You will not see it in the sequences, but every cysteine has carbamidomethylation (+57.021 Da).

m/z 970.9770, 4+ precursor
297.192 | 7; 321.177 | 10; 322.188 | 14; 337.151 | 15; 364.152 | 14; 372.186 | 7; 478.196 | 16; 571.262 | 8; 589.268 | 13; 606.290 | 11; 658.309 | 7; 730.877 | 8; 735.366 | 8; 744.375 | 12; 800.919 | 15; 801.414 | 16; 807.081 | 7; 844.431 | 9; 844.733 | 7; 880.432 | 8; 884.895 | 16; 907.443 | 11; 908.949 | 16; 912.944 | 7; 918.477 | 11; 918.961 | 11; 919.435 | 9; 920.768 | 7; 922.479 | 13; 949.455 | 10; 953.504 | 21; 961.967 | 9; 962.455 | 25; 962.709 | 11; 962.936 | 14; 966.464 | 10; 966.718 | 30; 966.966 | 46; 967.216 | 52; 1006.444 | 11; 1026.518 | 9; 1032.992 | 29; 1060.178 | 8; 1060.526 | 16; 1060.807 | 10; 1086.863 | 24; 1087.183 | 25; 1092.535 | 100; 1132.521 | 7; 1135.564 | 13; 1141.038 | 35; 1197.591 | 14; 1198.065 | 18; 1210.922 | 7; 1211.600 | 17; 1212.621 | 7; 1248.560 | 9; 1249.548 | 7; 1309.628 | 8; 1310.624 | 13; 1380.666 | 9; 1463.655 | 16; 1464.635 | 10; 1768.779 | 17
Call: SFENKPPAHIAASHLSEPAKPAHSQNQSNFSSYSSK
Certainty: 90%
Other candidates: none found
Bonds covered: 17 of 35; Protein: Tight junction protein 1 (TJP1, Q07157); Residues: 1366-1401
Labelled peaks:
m/z 321.177: y3
m/z 571.262: y5
m/z 658.309: y6
m/z 1006.444: y9
m/z 1248.560: y11
m/z 1463.655: y13
m/z 1768.779: y16
m/z 884.895: y16++
m/z 1032.992: y19++
m/z 1141.038: y21++
m/z 1197.591: y22++
m/z 1309.628: y24++
m/z 1380.666: y26++
m/z 920.768: y26+++
m/z 1060.178: y30+++
m/z 1092.535: y31+++
m/z 364.152: b3
m/z 478.196: b4
m/z 606.290: b5
m/z 744.375: b14++
m/z 800.919: b15++
m/z 844.431: b16++
m/z 908.949: b17++
m/z 1132.521: y21-NH3++
m/z 589.268: b5-NH3
m/z 735.366: b14-H2O++
m/z 966.464: precursor-H2O++++
m/z 966.718: precursor-NH3++++
m/z 297.192: int(PAK)
m/z 322.188: int(AHI)
m/z 372.186: int(ENK)
m/z 801.414: b15++ 13C
m/z 966.966: precursor-NH3++++ 13C
m/z 967.216: precursor-NH3++++ 13C2

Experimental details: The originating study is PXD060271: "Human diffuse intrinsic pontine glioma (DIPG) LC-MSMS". In terms of species, the sample is from Homo sapiens. Experimental condition: material: cells; extract: anti-Flag immunoprecipitation. Protease used: trypsin. The peptide ions were fragmented by HCD; the mass spectrometer was Q Exactive HF.